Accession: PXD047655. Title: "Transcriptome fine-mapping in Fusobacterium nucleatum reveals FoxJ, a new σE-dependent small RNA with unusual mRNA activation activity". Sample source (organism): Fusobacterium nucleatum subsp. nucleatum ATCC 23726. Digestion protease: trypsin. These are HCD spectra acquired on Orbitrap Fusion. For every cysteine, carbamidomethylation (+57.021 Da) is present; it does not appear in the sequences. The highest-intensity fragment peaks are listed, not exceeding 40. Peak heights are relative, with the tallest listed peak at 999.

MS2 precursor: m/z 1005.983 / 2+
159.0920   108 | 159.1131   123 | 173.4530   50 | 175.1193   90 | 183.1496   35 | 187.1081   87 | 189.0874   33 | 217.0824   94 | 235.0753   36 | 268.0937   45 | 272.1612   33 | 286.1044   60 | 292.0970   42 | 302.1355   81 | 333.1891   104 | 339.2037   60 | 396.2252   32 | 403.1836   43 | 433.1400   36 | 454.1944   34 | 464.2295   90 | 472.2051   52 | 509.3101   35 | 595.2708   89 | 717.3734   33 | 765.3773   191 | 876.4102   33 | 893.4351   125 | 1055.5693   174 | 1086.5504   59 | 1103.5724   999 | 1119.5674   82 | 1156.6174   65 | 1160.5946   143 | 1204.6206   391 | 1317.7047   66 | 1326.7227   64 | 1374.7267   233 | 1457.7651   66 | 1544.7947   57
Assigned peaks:
a2: 159.1131
y1: 175.1193
b2: 187.1081
int. TS: 189.0874
int. DT: 217.0824
int. SM[+15.9949]: 235.0753
int. GLT: 272.1612
int. SM[+15.9949]G: 292.0970
b3: 302.1355
y3: 333.1891
int. PLQ: 339.2037
int. PLQG: 396.2252
b4: 403.1836
y4: 464.2295
b5-H2O: 472.2051
int. PLQGL: 509.3101
y5: 595.2708
y7: 765.3773
y8-NH3: 876.4102
y8: 893.4351
y10-NH3: 1086.5504
y10: 1103.5724
y11: 1204.6206
y12: 1317.7047
y13: 1374.7267
y14-CH4SO: 1457.7651
y15-CH4SO: 1544.7947
Proposed sequence: SVDTSM[+15.9949]GLTPLQGLMMGTR (99%)
Share of listed intensity explained: 78%; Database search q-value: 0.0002; Taxon: Fusobacterium nucleatum; Measured neutral mass: 2009.951 Da; Residues the ladder does not order: S1-V2, S5-M6, P10-L11, G13-L14, G17-T18